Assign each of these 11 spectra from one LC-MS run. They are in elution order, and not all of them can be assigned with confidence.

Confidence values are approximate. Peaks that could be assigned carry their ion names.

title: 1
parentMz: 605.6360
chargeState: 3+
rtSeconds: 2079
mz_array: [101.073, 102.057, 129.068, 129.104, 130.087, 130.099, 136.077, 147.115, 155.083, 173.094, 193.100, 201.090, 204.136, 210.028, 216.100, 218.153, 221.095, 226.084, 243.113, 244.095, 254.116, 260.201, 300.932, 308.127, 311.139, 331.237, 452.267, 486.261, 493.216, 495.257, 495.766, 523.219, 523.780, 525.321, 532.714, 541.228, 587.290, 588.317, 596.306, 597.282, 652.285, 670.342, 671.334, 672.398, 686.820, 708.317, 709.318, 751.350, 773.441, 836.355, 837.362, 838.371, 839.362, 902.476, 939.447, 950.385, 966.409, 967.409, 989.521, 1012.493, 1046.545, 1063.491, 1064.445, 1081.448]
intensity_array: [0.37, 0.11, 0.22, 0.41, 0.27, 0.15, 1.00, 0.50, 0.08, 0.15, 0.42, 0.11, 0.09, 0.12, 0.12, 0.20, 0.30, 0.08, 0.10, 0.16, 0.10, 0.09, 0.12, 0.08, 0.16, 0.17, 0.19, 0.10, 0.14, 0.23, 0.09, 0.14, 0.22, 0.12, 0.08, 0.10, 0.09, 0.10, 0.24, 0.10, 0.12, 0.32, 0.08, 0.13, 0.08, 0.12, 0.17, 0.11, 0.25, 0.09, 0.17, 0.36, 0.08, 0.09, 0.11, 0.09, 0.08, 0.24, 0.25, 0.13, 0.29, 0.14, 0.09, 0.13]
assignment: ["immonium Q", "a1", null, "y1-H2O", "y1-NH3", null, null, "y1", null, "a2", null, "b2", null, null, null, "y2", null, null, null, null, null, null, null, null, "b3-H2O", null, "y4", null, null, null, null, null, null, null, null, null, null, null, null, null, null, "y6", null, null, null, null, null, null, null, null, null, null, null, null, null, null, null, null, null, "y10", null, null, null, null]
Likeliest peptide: EAQTTTGLGDGIAM(+15.99)PHAK picked at isotope +1
P(correct): 80%

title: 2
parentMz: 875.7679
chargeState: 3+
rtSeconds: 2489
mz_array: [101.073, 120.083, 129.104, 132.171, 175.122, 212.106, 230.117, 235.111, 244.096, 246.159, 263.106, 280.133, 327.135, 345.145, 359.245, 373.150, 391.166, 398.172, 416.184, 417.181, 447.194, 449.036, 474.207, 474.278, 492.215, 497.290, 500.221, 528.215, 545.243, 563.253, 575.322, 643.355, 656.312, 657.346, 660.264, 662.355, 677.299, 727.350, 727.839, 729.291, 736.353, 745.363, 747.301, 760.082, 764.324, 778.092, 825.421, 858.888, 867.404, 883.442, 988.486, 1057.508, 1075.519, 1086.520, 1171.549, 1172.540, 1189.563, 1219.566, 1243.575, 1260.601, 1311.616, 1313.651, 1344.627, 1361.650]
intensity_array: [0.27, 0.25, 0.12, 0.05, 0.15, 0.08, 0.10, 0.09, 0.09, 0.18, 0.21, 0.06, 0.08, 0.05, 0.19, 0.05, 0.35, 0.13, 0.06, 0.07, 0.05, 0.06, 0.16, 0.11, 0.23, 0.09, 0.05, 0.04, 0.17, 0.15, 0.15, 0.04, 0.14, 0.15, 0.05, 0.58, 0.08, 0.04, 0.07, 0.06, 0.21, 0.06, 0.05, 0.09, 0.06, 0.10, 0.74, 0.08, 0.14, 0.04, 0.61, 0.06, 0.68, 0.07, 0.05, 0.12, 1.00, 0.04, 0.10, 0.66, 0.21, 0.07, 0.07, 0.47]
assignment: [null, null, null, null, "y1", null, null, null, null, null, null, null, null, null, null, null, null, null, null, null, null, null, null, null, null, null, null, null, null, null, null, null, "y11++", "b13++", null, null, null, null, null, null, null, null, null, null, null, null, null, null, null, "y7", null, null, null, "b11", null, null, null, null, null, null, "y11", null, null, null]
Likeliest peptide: KAVDNASIDGDKVPEAMIDEDVHR picked at isotope +1
P(correct): 60%

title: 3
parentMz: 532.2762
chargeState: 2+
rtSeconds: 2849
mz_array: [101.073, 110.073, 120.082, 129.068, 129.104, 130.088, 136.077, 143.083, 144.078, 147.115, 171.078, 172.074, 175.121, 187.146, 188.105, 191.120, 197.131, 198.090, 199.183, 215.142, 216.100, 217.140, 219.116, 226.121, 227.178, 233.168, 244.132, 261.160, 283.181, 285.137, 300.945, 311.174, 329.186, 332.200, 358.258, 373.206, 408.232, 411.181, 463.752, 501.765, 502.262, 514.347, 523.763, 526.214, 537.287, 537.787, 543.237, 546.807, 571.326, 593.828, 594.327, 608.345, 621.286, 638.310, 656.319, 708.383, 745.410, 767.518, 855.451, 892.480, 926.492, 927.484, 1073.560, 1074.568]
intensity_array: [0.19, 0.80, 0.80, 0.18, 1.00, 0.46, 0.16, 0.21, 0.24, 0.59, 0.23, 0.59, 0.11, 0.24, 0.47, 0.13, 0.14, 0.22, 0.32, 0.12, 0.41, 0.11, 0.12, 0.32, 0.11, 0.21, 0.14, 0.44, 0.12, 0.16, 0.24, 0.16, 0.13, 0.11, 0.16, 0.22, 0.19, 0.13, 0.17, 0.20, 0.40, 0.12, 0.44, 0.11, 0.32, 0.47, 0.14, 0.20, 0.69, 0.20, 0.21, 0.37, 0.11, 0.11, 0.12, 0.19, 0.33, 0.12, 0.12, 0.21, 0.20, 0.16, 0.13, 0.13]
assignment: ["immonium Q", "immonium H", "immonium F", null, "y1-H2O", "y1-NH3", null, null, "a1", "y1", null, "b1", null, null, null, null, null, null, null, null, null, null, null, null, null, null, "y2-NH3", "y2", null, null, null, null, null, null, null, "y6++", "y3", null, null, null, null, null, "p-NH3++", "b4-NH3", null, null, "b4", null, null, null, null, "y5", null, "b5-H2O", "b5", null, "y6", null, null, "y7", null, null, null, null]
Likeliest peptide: (+43.01)-QFHSLFNK
P(correct): 90%
Molecular formula: C49H70N14O13
Intensity explained: 45%
Protein's organism: Leuconostoc gelidum
Order taken from the database: none

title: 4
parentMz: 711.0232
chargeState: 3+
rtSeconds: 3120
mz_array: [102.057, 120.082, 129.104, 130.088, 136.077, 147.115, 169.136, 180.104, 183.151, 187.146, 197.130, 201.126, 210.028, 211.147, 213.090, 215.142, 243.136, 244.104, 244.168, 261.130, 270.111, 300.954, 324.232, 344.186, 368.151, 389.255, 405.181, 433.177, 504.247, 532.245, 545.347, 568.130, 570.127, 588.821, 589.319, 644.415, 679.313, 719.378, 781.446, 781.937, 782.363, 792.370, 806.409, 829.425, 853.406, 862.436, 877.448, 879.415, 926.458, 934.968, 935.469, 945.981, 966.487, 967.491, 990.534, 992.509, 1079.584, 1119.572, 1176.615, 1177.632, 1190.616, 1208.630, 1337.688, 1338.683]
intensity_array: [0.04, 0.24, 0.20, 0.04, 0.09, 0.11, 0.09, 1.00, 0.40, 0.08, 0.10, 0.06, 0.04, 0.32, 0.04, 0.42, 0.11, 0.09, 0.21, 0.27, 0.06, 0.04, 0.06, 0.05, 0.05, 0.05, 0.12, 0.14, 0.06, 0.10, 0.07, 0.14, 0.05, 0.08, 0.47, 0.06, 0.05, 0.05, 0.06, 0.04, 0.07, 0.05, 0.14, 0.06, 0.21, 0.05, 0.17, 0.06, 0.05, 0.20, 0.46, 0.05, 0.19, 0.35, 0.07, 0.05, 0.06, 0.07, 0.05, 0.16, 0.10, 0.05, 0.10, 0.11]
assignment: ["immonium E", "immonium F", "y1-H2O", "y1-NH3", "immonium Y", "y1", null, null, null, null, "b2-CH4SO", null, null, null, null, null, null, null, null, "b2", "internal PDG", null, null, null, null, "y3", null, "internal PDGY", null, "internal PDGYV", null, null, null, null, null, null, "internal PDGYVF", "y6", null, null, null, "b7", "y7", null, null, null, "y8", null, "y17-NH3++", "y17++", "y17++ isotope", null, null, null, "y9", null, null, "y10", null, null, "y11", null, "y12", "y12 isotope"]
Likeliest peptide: IM(+15.99)PDGYVFAELASNTDNKK picked at isotope +2
P(correct): 99%
Molecular formula: C93H145N23O32S
Intensity explained: 35%
Order taken from the database: I1-M2, P3-V7, N14-D16, N17-K18

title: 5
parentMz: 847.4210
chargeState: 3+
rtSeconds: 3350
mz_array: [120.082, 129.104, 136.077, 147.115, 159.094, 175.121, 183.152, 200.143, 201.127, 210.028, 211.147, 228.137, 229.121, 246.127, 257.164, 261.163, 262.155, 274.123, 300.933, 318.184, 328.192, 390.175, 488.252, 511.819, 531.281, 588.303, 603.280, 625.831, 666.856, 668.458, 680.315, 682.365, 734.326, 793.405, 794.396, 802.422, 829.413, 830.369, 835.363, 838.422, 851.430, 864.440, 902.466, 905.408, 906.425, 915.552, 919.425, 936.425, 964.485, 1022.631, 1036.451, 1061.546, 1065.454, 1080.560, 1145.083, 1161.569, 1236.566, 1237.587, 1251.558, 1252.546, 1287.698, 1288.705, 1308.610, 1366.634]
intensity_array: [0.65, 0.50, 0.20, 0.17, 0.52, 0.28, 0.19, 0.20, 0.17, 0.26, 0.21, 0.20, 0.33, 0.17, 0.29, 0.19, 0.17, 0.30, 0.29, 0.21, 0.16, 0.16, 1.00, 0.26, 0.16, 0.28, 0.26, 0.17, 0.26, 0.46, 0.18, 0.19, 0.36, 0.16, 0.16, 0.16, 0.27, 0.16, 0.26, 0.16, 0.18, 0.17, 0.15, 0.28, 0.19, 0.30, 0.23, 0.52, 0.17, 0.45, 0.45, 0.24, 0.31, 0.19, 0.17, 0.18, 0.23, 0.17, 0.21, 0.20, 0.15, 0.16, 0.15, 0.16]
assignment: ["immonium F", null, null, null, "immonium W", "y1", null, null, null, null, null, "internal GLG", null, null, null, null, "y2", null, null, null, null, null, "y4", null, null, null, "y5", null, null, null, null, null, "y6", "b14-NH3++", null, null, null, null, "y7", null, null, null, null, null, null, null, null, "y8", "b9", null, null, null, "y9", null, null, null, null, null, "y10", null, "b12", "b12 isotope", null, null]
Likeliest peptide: FKGLGEM(+15.99)NAPLLWETTMDPESR picked at isotope +2
P(correct): 90%
Molecular formula: C111H172N28O36S2
Intensity explained: 33%
Order taken from the database: F1-A9, P10-L12, P19-E20

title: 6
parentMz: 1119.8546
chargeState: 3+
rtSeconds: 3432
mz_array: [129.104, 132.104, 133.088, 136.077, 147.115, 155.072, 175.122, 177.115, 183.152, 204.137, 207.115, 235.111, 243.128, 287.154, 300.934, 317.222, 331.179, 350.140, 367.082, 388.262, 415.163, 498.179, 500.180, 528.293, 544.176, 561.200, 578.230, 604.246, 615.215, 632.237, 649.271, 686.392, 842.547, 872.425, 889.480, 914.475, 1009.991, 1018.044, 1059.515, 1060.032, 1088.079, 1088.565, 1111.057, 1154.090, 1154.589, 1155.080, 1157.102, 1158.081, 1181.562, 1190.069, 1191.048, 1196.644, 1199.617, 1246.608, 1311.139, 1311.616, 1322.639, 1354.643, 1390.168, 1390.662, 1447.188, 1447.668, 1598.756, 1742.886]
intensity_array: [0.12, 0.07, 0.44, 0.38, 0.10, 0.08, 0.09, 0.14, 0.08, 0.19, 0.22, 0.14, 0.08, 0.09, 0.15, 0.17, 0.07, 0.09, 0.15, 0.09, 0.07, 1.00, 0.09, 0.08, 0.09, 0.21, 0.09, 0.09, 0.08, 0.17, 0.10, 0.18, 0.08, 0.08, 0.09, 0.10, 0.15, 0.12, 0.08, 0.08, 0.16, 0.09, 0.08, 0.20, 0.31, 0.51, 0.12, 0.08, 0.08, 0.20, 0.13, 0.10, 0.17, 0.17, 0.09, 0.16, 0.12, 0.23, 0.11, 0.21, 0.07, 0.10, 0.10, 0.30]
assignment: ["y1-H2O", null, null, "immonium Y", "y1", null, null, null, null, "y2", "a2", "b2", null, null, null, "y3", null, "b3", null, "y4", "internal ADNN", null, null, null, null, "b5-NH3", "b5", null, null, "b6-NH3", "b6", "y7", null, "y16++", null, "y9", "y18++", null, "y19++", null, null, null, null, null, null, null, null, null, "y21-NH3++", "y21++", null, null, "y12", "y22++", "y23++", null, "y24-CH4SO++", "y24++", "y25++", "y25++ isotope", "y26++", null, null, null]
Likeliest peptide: YADNNASELNM(+15.99)VFQFEHMGLDNNPNSALGK picked at isotope +1
P(correct): 98%
Molecular formula: C143H214N40O50S2
Intensity explained: 42%
Protein's organism: Leuconostoc gelidum
Order taken from the database: Y1-A2, N10-M11, F13-Q14, F15-M18, G19-D21, P24-S26

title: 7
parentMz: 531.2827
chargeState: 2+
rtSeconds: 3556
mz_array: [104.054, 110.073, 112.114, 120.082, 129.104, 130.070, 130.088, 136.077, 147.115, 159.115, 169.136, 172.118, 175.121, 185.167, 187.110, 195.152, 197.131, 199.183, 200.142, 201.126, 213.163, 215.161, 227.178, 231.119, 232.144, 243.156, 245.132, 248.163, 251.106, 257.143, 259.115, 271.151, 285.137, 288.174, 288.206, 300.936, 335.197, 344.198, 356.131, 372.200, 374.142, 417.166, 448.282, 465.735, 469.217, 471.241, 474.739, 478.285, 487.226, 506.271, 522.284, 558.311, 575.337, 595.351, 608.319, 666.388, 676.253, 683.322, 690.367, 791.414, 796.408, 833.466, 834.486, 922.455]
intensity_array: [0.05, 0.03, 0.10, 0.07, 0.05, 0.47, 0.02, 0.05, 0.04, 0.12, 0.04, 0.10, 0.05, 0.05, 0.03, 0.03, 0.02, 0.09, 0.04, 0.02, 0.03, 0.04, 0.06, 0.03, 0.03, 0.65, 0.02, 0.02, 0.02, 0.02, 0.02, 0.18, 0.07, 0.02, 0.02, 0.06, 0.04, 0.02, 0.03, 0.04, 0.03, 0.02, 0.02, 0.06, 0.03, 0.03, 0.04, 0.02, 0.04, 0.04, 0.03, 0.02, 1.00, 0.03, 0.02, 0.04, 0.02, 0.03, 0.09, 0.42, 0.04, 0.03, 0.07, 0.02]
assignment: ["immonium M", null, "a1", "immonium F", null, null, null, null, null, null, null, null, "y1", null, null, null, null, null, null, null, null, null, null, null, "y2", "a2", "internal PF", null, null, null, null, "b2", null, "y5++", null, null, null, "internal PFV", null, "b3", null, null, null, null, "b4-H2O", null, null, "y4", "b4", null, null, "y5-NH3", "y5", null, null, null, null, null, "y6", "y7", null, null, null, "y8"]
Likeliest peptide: (+26.02)-IMTDPFVGR
P(correct): 85%
Intensity explained: 57%
Order taken from the database: F6-V7

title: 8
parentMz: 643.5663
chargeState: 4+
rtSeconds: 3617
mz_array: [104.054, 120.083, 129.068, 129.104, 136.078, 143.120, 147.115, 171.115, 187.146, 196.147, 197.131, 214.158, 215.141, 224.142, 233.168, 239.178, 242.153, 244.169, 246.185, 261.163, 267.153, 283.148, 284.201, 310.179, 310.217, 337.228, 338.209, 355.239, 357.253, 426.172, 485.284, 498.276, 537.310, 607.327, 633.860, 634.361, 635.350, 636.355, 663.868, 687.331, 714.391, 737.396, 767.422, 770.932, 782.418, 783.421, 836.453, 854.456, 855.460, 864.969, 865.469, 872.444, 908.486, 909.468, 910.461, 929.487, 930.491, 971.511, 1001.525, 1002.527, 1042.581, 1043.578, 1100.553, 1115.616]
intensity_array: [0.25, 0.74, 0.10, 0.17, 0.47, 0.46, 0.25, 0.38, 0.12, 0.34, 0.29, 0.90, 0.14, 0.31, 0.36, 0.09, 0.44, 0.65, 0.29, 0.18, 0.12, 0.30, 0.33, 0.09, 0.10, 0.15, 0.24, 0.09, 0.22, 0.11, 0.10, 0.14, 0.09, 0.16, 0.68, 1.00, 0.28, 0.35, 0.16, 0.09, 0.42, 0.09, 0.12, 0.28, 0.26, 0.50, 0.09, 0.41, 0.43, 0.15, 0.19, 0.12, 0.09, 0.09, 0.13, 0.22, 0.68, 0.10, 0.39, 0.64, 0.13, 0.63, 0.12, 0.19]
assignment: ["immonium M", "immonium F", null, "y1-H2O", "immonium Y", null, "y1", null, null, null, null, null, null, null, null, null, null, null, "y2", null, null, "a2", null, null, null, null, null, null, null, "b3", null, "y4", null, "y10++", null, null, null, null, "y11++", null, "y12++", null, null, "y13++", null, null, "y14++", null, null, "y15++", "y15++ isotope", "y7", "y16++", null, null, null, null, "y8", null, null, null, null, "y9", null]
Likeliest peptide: YFDNN(+0.98)TSGMITLLEVMKDHDVK
P(correct): 50%
Not ruled out: YFDN(+0.98)NTSGMITLLEVMKDHDVK (40%); YFDNNTSGMITLLEVMKDHDVK picked at isotope +1 (5%)

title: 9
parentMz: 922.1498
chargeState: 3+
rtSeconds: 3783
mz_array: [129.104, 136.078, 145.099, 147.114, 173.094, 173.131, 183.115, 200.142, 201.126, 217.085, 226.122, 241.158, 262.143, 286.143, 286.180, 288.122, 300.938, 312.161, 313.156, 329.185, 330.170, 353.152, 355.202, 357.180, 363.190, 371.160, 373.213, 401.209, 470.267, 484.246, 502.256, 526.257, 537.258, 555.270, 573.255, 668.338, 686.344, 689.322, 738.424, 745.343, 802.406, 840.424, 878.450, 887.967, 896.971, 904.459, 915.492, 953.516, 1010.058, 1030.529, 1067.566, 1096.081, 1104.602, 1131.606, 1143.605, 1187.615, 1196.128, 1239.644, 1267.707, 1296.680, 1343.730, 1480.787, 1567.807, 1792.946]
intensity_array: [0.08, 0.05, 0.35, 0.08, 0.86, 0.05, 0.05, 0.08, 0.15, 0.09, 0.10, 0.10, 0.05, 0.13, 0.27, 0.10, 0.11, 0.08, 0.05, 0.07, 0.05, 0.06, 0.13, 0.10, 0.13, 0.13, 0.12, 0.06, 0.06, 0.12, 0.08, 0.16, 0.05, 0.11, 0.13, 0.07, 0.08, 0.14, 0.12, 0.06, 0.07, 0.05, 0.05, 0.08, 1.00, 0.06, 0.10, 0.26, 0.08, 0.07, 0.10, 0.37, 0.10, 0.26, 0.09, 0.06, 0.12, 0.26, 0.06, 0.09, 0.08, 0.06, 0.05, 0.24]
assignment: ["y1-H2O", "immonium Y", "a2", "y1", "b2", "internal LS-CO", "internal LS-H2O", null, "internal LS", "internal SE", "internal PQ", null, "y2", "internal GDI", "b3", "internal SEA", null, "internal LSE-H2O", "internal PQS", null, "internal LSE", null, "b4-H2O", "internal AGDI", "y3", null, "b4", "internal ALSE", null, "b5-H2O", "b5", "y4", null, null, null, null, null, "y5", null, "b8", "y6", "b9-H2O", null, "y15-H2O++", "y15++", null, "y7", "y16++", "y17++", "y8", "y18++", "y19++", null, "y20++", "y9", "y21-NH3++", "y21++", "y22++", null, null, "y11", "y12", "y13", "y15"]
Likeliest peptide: TALSEAGDIIPQSHSIIDLLYYTDK picked at isotope +1
P(correct): 99%
Molecular formula: C124H195N29O42
Intensity explained: 82%
Protein's organism: Leuconostoc gasicomitatum
Order taken from the database: T1-A2, P11-Q12, S15-I16

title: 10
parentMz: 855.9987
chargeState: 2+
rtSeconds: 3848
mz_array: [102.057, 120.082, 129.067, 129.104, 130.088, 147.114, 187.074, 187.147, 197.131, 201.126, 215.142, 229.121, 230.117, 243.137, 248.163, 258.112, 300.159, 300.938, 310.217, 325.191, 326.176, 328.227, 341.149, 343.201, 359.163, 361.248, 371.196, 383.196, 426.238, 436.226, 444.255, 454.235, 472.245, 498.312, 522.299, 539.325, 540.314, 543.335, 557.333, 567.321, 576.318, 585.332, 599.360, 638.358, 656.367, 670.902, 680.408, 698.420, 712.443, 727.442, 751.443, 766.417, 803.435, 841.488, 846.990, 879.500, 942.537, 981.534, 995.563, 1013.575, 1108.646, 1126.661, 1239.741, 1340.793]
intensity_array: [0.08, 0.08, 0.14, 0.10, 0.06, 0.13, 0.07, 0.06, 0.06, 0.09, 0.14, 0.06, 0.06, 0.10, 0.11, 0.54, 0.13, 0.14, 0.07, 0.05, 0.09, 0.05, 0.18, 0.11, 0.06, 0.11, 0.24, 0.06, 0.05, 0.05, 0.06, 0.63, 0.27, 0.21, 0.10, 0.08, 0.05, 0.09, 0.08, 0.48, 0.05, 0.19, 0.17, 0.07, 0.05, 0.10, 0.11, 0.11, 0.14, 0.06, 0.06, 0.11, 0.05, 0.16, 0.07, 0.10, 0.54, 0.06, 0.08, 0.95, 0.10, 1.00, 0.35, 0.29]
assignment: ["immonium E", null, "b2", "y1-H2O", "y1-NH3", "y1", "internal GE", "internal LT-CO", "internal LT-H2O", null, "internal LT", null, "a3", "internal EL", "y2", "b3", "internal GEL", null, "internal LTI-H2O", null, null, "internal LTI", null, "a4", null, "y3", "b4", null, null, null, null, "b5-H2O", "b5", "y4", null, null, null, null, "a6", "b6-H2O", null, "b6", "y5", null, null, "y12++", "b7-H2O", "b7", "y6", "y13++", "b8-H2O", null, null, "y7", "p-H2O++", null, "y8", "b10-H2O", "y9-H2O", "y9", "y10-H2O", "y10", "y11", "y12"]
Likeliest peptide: AGELTILATELTHLTK
P(correct): 99%
Molecular formula: C76H131N19O25
Intensity explained: 83%
Order taken from the database: A1-G2

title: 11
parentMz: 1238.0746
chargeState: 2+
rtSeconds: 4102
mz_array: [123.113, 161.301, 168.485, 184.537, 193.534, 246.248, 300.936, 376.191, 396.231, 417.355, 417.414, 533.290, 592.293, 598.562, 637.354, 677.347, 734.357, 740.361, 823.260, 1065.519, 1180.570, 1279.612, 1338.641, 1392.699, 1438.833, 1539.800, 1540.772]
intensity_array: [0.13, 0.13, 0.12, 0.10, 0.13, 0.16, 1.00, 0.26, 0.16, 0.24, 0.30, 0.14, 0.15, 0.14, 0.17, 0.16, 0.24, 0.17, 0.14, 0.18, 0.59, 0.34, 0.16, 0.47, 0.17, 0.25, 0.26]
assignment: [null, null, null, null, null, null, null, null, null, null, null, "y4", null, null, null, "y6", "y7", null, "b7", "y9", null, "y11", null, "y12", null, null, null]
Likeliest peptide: FDNDDDTLFLVDLW(+31.99)GGSPFNR
P(correct): 40%

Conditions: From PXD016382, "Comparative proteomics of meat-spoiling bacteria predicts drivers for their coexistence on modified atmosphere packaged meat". For digestion, trypsin was used. The instrument in this experiment was Q Exactive HF-X; ions were fragmented by HCD.